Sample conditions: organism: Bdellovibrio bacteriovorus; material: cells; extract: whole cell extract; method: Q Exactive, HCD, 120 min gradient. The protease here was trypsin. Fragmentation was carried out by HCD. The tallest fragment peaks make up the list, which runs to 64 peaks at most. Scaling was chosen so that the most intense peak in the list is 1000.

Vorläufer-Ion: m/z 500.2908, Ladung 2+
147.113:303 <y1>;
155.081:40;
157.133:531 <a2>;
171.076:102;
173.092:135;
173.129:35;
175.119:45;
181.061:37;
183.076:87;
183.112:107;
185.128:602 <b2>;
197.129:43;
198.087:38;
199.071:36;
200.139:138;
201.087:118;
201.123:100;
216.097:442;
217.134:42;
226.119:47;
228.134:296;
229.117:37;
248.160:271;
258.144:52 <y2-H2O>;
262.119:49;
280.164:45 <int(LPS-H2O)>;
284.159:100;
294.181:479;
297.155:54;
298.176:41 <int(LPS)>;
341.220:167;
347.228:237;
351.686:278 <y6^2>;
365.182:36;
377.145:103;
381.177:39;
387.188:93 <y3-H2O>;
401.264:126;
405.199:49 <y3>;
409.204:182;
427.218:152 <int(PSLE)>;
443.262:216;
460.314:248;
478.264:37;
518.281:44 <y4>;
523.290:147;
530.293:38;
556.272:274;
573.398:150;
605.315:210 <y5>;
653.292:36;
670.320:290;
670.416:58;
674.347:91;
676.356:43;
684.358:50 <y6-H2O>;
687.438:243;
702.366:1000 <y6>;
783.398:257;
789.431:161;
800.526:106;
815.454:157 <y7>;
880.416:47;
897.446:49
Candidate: ALLPSLEEK
Conf.: 99%
Share of listed intensity explained: 37% | Cleavages seen: 6 of 8 | Order not fixed by the main ion series: A1-L2
Probable second peptide in the scan: TNINFDFK, 2+, precursor 499.75. Ions: b2 216.097, y2 294.181, y4 556.272, y5 670.320, y6 783.398, y7 897.446